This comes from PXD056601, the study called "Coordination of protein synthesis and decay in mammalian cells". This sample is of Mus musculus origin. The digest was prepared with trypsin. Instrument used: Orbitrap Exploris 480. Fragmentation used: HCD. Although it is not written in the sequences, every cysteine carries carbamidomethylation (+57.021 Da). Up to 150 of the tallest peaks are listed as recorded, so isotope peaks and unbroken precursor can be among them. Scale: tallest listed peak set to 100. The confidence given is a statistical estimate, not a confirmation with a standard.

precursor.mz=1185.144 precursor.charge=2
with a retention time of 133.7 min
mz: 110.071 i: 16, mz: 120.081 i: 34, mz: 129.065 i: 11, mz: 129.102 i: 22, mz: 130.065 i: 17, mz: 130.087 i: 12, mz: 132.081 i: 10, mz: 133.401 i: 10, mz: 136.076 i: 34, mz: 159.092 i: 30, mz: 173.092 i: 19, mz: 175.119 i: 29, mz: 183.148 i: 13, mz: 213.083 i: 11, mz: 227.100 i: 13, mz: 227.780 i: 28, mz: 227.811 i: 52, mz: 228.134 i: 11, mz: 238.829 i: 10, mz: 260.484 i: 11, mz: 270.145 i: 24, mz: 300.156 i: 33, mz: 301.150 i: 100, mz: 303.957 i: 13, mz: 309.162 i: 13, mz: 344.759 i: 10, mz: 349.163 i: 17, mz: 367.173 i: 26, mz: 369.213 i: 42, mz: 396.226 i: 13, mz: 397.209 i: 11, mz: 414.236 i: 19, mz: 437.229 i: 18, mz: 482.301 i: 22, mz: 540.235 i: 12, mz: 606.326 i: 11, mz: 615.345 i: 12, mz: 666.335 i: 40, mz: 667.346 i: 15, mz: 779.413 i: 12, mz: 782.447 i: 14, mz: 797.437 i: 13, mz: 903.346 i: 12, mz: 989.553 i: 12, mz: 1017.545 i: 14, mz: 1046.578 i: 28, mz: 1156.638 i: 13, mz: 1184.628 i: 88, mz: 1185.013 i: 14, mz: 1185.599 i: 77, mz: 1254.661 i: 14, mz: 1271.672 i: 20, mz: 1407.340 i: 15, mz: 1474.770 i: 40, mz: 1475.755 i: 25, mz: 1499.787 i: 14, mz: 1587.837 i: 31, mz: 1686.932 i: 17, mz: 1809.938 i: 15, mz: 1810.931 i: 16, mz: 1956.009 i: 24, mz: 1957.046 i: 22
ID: TAQLPTAVLWQNGPLLWIHPN
Assignment confidence: 99%
Chemical formula: C112H169N29O28 | Cleavages seen: 11 of 20 | Residues whose order the peaks leave open: T1-A2, P5-A7, W10-N12, P14-L15, W17-I18, H19-N21
Fragment matches: b3 (301.150) | int PTAV (369.213) | y5 (666.335) | y12 (1474.770) | y13 (1587.837) | immonium W (159.092) | y9 (1046.578) | y3 (367.173) | int PTA (270.145) | y11-NH3 (1271.672) | b2 (173.092) | b4 (414.236) | int WIH (437.229) | y14 (1686.932) | y3-H2O (349.163) | immonium H (110.071) | b8 (782.447) | b4-H2O (396.226) | y8 (989.553) | y6 (779.413) | y2-NH3 (213.083) | b4-NH3 (397.209)